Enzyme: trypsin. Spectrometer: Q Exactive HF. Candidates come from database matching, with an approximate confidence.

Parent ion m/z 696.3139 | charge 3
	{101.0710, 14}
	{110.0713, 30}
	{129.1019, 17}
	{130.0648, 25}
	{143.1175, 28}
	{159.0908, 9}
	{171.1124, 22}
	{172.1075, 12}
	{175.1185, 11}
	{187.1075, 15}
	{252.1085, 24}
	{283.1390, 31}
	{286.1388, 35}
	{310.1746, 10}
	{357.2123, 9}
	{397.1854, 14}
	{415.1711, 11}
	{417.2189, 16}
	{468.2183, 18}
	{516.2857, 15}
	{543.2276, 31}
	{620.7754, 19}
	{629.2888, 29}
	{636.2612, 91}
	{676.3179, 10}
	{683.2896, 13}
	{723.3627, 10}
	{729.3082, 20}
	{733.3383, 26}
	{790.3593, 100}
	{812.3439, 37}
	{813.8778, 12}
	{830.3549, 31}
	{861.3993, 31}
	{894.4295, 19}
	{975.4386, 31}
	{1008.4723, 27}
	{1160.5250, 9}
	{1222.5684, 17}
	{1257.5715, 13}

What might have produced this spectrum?
HNYQWTPGQNAGGC(cam)VQNR 0.99

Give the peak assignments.
Q immonium = 101.07 | H immonium = 110.07 | W immonium = 159.09 | y1 = 175.12 | b2 = 252.11 | int. PGQ = 283.14 | b3 = 415.17 | y3 = 417.22 | int. PGQNA = 468.22 | y4 = 516.29 | b4 = 543.23 | y12-NH3 2+ = 620.78 | y12 2+ = 629.29 | y5 = 676.32 | b5 = 729.31 | y6 = 733.34 | y7 = 790.36 | b6-H2O = 812.34 | b6 = 830.35 | y8 = 861.40 | y9 = 975.44 | y11 = 1160.53 | y12 = 1257.57